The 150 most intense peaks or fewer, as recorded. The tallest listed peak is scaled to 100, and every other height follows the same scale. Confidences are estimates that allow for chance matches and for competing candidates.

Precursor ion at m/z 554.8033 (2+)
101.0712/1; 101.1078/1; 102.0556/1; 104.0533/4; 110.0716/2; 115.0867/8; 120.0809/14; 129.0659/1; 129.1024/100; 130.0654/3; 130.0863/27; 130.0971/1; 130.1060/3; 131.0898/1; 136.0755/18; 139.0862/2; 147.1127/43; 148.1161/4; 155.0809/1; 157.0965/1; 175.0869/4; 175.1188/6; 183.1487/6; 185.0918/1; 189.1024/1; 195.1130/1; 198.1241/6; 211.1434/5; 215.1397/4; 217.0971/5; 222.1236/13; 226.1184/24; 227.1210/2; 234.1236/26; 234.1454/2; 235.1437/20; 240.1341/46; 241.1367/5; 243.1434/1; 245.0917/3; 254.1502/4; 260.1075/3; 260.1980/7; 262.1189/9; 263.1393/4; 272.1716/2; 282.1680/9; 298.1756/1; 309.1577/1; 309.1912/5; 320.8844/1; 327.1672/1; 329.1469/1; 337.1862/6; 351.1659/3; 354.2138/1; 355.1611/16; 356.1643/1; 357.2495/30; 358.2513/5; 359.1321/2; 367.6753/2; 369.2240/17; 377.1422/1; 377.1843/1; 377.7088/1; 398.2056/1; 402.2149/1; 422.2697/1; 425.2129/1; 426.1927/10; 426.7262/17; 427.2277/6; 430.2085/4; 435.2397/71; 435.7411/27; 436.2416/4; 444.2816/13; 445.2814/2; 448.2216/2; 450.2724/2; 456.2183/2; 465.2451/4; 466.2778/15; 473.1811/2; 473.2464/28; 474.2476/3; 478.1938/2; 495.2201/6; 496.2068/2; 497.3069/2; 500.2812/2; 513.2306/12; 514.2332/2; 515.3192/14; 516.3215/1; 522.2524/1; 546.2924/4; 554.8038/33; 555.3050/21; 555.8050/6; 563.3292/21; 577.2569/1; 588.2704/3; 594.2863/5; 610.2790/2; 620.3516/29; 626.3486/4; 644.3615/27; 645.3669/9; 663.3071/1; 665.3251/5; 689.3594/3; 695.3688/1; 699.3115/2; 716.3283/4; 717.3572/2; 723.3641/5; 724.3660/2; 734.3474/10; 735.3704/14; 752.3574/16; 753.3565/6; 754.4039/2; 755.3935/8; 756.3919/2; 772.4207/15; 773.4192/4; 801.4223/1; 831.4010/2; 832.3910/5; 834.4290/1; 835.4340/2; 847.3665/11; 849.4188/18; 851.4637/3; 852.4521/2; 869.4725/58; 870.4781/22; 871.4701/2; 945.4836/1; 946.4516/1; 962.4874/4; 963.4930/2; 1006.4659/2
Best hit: [-17.0265]-QKPQEASPLK
Certainty: 0.99
Molecular formula: C49H81N13O16
Monoisotopic mass: 1107.5924 Da
Error: -0.3 ppm
Intensity explained: 67%
Bonds covered: 8 of 9
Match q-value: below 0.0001
Measured neutral mass: 1107.592 Da
Residues the ladder does not order: Q1-K2
Fragment ions:
mz,ion
147.11,y1
260.20,y2
357.25,y3
444.28,y4
515.32,y5
644.36,y6
772.42,y7
869.47,y8
435.24,y8++
240.13,b2
337.19,b3
465.25,b4
594.29,b5
665.33,b6
752.36,b7
425.21,b8++
962.49,b9
129.10,y1-H2O
130.09,y1-NH3
497.31,y5-H2O
626.35,y6-H2O
754.40,y7-H2O
755.39,y7-NH3
377.71,y7-H2O++
851.46,y8-H2O
852.45,y8-NH3
426.73,y8-NH3++
222.12,b2-H2O
448.22,b4-NH3
577.26,b5-NH3
734.35,b7-H2O
367.68,b7-H2O++
831.40,b8-H2O
832.39,b8-NH3
309.19,a3
724.37,a7
546.29,precursor-NH3++
554.80,precursor++
157.10,internal SP-CO
183.15,internal PL-CO
185.09,internal SP
198.12,internal PQ-CO
211.14,internal PL
226.12,internal PQ
298.18,internal SPL
329.15,internal QEA
354.21,internal KPQ
355.16,internal PQE
513.23,internal PQEAS
610.28,internal PQEASP
101.07,imm(Q)
101.11,imm(K)
102.06,imm(E)
131.09,y1-NH3 13C
148.12,y1 13C
227.12,internal PQ 13C
241.14,b2 13C
356.16,internal PQE 13C
358.25,y3 13C
427.23,y8-NH3++ 13C
435.74,y8++ 13C
436.24,y8++ 13C2
445.28,y4 13C
514.23,internal PQEAS 13C
516.32,y5 13C
555.31,precursor++ 13C
555.81,precursor++ 13C2
645.37,y6 13C
753.36,b7 13C
756.39,y7-NH3 13C
773.42,y7 13C
870.48,y8 13C
963.49,b9 13C

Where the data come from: The sample under study is from Drosophila melanogaster. The peptides result from digestion with trypsin. Fragmentation: HCD; instrument: Q Exactive.